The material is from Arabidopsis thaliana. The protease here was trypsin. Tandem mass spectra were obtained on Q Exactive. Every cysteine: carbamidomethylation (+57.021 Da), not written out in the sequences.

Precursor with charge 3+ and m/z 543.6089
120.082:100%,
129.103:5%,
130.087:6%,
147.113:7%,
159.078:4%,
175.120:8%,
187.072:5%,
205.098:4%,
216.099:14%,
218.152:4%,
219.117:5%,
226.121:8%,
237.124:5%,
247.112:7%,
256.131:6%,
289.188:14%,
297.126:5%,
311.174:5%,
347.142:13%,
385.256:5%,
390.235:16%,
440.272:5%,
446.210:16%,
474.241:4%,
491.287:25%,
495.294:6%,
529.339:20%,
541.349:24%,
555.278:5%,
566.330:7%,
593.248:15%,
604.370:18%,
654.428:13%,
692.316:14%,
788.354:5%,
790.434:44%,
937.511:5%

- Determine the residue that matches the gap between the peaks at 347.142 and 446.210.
  Observed 99.068, residue mass 99.068, matched to valine (V).

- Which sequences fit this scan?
  TNMVM[Oxidation]VFGEITTAAK (confident, 99%)

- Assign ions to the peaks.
    120.082 Imm-F
  790.434 y8
  491.287 y5
  604.370 y6
  446.210 b4
  390.235 y4
  593.248 b5
  216.099 b2
  692.316 b6
  289.188 y3
  347.142 b3
  147.113 y1
  247.112 VM[Oxidation] internal
  130.087 y1-NH3
  219.117 VM[Oxidation]-CO internal
  129.103 y1-H2O
  187.072 GE internal
  937.511 y9
  205.098 FG internal
  159.078 GE-CO internal
  218.152 y2